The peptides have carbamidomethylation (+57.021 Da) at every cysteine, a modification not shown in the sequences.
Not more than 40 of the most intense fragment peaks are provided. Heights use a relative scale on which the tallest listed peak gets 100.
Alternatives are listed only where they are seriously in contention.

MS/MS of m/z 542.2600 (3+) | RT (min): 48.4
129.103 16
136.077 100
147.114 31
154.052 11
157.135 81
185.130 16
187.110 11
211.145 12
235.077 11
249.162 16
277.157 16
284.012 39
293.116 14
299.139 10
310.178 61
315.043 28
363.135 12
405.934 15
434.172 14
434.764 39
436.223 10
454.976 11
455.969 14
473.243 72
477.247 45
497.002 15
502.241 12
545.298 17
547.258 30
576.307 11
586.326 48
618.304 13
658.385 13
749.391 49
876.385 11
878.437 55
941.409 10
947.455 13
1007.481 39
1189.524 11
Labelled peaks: 136.08 [imm Y], 157.14 [a2], 473.24 [y3], 310.18 [y2], 878.44 [y6], 749.39 [y5], 586.33 [y4], 1007.48 [y7], 147.11 [y1], 547.26 [b5], 129.10 [y1-18], 277.16 [YL internal], 249.16 [YL-28 internal], 185.13 [b2], 434.17 [SM(ox)QA internal], 293.12 [EY internal], 363.14 [SM(ox)Q internal], 235.08 [SM(ox) internal], 876.39 [b8]
Leading candidate: AISM(ox)QAEEYLYYK 99%
Mods: oxidation on M4 | Theoretical neutral mass: 1623.7491 Da | Error: +5.6 ppm | Matched intensity: 66% | Cleavages seen: 9 of 12 | Source protein: Nuclear receptor subfamily 5 group A member 2 (NR5A2, O00482) | Protein positions: 508-520 | Order not fixed by the main ion series: A1-I2, S3-Q5

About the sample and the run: The biological material was derived from Homo sapiens. The protein sample was treated with trypsin for digestion. The technique used to fragment the peptides was HCD.